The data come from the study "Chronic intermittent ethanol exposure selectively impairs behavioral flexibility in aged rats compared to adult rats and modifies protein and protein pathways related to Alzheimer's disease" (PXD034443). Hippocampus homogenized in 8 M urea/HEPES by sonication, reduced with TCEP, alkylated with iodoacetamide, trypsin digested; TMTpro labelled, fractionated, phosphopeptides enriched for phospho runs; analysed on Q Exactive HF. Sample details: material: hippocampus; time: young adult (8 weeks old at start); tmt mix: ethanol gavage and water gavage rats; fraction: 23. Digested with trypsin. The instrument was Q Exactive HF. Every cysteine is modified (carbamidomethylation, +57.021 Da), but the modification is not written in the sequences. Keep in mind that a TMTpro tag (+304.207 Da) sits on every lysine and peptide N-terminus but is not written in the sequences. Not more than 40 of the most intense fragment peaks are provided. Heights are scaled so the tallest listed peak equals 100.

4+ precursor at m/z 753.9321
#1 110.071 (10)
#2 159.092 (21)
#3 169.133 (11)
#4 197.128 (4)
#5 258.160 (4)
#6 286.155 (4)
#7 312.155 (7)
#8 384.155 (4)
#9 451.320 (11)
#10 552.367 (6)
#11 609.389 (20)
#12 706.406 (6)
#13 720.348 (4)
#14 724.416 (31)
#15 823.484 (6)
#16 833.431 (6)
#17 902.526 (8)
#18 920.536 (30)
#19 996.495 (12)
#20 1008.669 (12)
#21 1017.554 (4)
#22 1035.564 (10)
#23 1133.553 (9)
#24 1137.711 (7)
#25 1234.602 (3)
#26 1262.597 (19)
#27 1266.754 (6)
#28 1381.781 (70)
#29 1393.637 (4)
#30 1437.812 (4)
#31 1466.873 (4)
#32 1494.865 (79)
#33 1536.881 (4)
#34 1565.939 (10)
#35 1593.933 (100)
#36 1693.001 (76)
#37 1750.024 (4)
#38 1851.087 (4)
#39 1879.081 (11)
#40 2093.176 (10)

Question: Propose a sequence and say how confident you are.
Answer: SAIKEEDLVVWVDPVDGTK
Estimated confidence: 99%

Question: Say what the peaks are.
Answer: 1593.933 -> b9, 1494.865 -> b8, 1693.001 -> b10, 1381.781 -> b7, 724.416 -> y4, 920.536 -> y6, 159.092 -> imm W, 609.389 -> y3, 1008.669 -> b4, 451.320 -> y1, 1879.081 -> b11, 169.133 -> internal-PV-28, 1035.564 -> y7, 2093.176 -> b13, 1565.939 -> a9, 902.526 -> y6-18, 1137.711 -> b5, 312.155 -> internal-VDP, 706.406 -> y4-18, 823.484 -> y5, 552.367 -> y2, 1266.754 -> b6, 1851.087 -> a11, 286.155 -> internal-VW, 1466.873 -> a8, 197.128 -> internal-PV, 258.160 -> internal-VW-28, 1017.554 -> y7-18